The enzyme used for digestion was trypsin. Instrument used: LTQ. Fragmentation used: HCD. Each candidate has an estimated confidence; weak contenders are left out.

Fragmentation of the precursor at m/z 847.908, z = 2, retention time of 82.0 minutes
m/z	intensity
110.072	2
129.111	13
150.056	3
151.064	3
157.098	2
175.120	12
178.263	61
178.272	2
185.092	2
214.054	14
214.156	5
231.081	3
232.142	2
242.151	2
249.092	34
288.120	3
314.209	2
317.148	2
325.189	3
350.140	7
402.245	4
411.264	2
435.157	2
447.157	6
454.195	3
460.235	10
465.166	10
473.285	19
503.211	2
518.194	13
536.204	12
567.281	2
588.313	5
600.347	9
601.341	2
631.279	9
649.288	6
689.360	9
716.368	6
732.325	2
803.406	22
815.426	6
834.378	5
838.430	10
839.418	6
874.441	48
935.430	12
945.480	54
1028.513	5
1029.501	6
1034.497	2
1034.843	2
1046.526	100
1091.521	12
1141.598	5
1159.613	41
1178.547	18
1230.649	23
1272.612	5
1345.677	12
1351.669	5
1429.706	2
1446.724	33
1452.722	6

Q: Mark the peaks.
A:
175.120  y1
402.245  y3
473.285  y4
588.313  y5
689.360  y6
803.406  y7
874.441  y8
945.480  y9
1046.526  y10
1159.613  y11
1230.649  y12
1345.677  y13
1446.724  y14
249.092  b2
350.140  b3
465.166  b4
536.204  b5
649.288  b6
1028.513  y10-H2O
1029.501  y10-NH3
1141.598  y11-H2O
1429.706  y14-NH3
185.092  b2-CH4SO
231.081  b2-H2O
447.157  b4-H2O
518.194  b5-H2O
631.279  b6-H2O
732.325  b7-H2O
288.120  int(TDA)
435.157  int(M(ox)TDA)

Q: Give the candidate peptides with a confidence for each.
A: TM(ox)TDALTAANTDANLR
Confidence: almost certain, 99%